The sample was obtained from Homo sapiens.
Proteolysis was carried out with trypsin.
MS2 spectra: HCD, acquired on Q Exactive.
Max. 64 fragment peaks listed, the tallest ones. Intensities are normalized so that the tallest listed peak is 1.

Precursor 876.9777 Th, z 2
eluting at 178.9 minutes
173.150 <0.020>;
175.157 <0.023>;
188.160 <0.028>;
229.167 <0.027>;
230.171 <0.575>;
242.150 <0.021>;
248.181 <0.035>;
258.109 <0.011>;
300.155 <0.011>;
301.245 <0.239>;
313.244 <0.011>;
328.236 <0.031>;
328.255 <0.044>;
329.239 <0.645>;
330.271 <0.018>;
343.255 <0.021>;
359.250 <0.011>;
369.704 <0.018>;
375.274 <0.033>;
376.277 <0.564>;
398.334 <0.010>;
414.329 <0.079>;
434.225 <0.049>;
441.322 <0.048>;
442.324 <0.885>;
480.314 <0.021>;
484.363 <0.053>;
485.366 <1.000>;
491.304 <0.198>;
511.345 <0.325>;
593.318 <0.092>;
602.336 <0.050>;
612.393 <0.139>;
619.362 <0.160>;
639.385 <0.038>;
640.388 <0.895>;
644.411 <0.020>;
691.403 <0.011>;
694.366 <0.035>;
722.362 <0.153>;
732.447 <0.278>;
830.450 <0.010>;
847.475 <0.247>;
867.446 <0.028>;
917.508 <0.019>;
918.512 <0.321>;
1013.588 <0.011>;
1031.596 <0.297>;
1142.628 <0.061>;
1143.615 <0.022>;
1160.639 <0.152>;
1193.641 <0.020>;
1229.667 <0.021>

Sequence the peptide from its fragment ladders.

Neutral precursor mass: 1751.941 Da, from m/z 876.9777 at charge 2+.

y-ion ladder, read starting at the C-terminus, from H2O plus a proton (19.018):
y1 376.277: +357.259 = K(+229.16)
y2 491.304: +115.027 = D
y3 619.362: +128.058 = Q
y4 732.447: +113.085 = L/I
y5 847.475: +115.028 = D
y6 918.512: +71.037 = A
y7 1031.596: +113.084 = L/I
y8 1160.639: +129.043 = E
Between the last y ion and the whole peptide (MH+): 592.31 = a gap, not read here

b fragments, read from the N-terminus, starting with one proton (1.007):
b1 329.239: +328.232 = V with the terminal +229.16
b2 442.324: +113.085 = L/I
b3 593.318: +150.994 = C(+47.98)
b4 722.362: +129.044 = E

So the match is (tmt)-VLC(triox)ELADLQDK(tmt), and its mass works out to 1751.938 Da. Caveat: nothing in these steps tells L from I.

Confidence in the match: 90%
Assigned peaks: 230.171 = tag ion, 242.150 = int. LQ, 300.155 = int. LAD, 301.245 = a1, 329.239 = b1, 359.250 = y1-NH3, 376.277 = y1, 414.329 = a2, 442.324 = b2, 491.304 = y2, 593.318 = b3, 602.336 = y3-NH3, 619.362 = y3, 694.366 = a4, 722.362 = b4, 732.447 = y4, 830.450 = y5-NH3, 847.475 = y5, 918.512 = y6, 1013.588 = y7-H2O, 1031.596 = y7, 1142.628 = y8-H2O, 1143.615 = y8-NH3, 1160.639 = y8